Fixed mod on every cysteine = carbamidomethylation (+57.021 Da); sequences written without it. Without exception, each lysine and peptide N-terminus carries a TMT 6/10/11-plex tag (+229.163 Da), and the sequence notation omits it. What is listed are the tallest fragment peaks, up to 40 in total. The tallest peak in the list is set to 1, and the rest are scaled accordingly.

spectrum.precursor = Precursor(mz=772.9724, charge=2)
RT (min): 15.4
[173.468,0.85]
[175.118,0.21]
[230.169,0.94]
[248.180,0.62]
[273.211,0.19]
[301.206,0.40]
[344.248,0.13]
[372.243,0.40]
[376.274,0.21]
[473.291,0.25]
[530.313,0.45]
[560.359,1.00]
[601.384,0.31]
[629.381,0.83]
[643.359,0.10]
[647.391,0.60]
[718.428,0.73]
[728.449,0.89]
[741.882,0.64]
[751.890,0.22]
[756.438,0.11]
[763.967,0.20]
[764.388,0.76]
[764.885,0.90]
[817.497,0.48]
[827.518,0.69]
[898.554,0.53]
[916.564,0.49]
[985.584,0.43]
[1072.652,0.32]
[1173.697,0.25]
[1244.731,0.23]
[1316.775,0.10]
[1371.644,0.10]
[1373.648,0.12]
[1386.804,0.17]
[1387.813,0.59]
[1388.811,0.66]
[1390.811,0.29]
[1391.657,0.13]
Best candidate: AATGVVVASPSK
Estimated confidence: 99%
PTMs: only the fixed ones | Theoretical neutral mass: 1543.9339 Da | Error: -2.4 ppm | Matched intensity: 63% | Bond coverage: 10 of 11 | From protein: Glucoamylase (CTHT_0002240, G0RZA2) | Observed mass: 1543.930 Da | Peptide ends: one end was not made by the enzyme | Order not fixed by the main ion series: P10-S11
Peak annotations:
intact tag	230.169
a_1	273.211
b_1	301.206
a_2	344.248
b_2	372.243
y_1	376.274
b_3	473.291
b_4	530.313
y_3	560.359
a_5	601.384
b_5	629.381
y_4	647.391
y_5	718.428
b_6	728.449
prec-H2O++	763.967
y_6	817.497
b_7	827.518
b_8	898.554
y_7	916.564
b_9	985.584
y_9	1072.652
y_10	1173.697
y_11	1244.731

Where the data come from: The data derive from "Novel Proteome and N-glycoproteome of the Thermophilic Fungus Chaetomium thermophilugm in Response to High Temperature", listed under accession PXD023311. The sample is from Thermochaetoides thermophila. Sample details: strain: CGMCC 3.17990; material: mycelium; medium: CCM medium; time: 3 days growth; temperature: 30, 50 and 55 °C mixed in one TMT set; fraction: 17. The proteins underwent trypsin digestion. The measurements used Q Exactive Plus as the mass spectrometer and HCD for fragmentation.